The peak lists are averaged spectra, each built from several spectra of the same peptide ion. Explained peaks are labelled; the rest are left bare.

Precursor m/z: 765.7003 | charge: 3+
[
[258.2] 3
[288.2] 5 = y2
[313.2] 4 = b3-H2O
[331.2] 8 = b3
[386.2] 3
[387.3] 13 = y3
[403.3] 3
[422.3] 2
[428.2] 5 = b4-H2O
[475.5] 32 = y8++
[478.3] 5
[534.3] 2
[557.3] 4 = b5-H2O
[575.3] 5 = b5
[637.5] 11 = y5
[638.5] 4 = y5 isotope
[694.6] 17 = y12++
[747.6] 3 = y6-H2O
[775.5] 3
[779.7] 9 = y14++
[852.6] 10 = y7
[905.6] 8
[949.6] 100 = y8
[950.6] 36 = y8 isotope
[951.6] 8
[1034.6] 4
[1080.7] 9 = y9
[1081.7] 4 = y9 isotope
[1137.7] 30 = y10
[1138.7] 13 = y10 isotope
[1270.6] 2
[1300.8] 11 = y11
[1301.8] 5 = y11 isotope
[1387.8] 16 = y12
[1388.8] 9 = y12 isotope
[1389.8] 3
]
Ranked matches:
#1 SGWDEYGISYGMPSQHIVIR	0.99
Modified residues: none
Chemical formula: C103H151N27O31S
Share of listed intensity explained: 89%
Bonds covered: 12 of 19
Order not fixed by the main ion series: S1-W3, D4-E5, G7-I8, S14-Q15, H16-I17, I19-R20

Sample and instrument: Origin (species): Zea mays. How were the ions fragmented? By HCD. MS2 resolution: low (0.5 m/z tolerance).